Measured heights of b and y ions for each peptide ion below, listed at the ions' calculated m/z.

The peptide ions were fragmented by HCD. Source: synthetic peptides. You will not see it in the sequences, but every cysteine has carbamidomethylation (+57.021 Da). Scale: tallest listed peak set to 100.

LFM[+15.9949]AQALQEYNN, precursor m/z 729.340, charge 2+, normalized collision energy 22
133.061	35	y1
247.104	100	y2
261.160	4	b2
408.195	25	b3
410.167	44	y3
479.232	24	b4
539.210	50	y4
607.291	64	b5
667.268	82	y5
678.328	81	b6
780.352	44	y6
791.412	99	b7
851.389	38	y7
919.471	67	b8
979.448	15	y8
1048.513	82	b9
1050.485	6	y9
1211.577	55	b10
1325.620	8	b11

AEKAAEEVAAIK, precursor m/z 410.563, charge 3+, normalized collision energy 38
147.113	100	y1
200.613	1	b4²⁺
201.087	25	b2
201.639	2	y4²⁺
251.173	1	y5²⁺
260.197	62	y2
300.653	1	b6²⁺
329.182	17	b3
331.234	40	y3
365.174	3	b7²⁺
400.219	35	b4
402.271	71	y4
471.256	13	b5
501.340	15	y5
515.301	1	y10²⁺
600.299	9	b6
630.382	4	y6
729.341	6	b7
759.425	1	y7
828.410	1	b8
830.462	2	y8
901.499	2	y9

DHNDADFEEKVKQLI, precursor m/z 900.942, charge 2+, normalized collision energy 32
132.102	7	y1
245.186	3	y2
253.093	100	b2
367.136	20	b3
373.245	5	y3
482.163	22	b4
501.340	17	y4
553.200	13	b5
600.408	3	y5
650.776	3	b11²⁺
668.227	18	b6
714.823	5	b12²⁺
728.503	5	y6
778.852	13	b13²⁺
815.295	8	b7
835.394	13	b14²⁺
843.428	4	y14²⁺
857.545	3	y7
944.338	8	b8
986.588	2	y8
1073.381	10	b9
1133.656	3	y9
1201.476	4	b10
1248.683	2	y10
1300.544	3	b11
1319.721	2	y11
1428.639	2	b12

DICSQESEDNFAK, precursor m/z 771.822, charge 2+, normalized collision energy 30
147.113	38	y1
218.150	22	y2
229.118	40	b2
365.218	12	y3
389.149	42	b3
479.261	37	y4
594.288	27	y5
657.767	24	y11²⁺
723.331	24	y6
810.363	92	y7
939.405	82	y8
1067.464	34	y9
1154.496	100	y10
1314.527	43	y11

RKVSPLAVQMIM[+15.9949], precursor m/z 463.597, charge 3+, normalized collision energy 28
166.053	100	y1
236.156	1	b4²⁺
279.137	17	y2
284.682	2	b5²⁺
341.224	5	b6²⁺
376.742	13	b7²⁺
384.272	1	b3
410.178	2	y3
426.277	22	b8²⁺
471.304	3	b4
490.306	69	b9²⁺
538.236	1	y4
555.826	33	b10²⁺
568.357	1	b5
612.368	4	b11²⁺
681.441	3	b6
708.342	1	y6
752.478	5	b7
851.546	5	b8
979.605	6	b9
1110.645	6	b10

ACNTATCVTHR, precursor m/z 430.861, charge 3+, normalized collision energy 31
175.119	62	y1
232.075	36	b2
312.178	22	y2
336.666	23	y5²⁺
387.190	27	y6²⁺
413.226	100	y3
447.166	8	b4
473.232	21	y8²⁺
512.294	49	y4
672.325	48	y5
773.372	78	y6
844.409	44	y7

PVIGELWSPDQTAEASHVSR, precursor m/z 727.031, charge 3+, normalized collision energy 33
175.119	29	y1
197.128	100	b2
249.643	5	y4²⁺
262.151	18	y2
293.159	4	y5²⁺
310.213	20	b3
328.677	5	y6²⁺
361.219	13	y3
367.234	12	b4
393.199	3	y7²⁺
428.717	6	y8²⁺
479.241	4	y9²⁺
496.277	56	b5
498.278	18	y4
543.270	6	y10²⁺
585.310	32	y5
600.784	5	y11²⁺
609.361	27	b6
649.310	57	y12²⁺
656.347	39	y6
692.826	30	y13²⁺
785.390	42	y7
785.866	8	y14²⁺
795.440	34	b7
842.408	6	y15²⁺
856.427	47	y8
882.472	16	b8
935.440	6	y17²⁺
957.475	33	y9
991.982	5	y18²⁺
1085.533	13	y10
1094.552	4	b10
1200.560	8	y11
1297.613	38	y12
1384.645	19	y13
1570.724	4	y14

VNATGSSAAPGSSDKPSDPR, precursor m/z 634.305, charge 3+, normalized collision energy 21
214.119	24	b2
272.172	100	y2
285.156	15	b3
386.203	9	b4
387.199	1	y3
443.225	3	b5
530.257	2	b6
571.283	2	y5
571.775	6	y11²⁺
607.294	7	y12²⁺
617.289	2	b7
642.813	9	y13²⁺
686.329	11	y14²⁺
688.326	2	b8
729.845	10	y15²⁺
758.355	43	y16²⁺
759.363	13	b9
808.879	38	y17²⁺
815.371	51	b18²⁺
844.398	43	y18²⁺
901.419	6	y19²⁺
1142.544	1	y11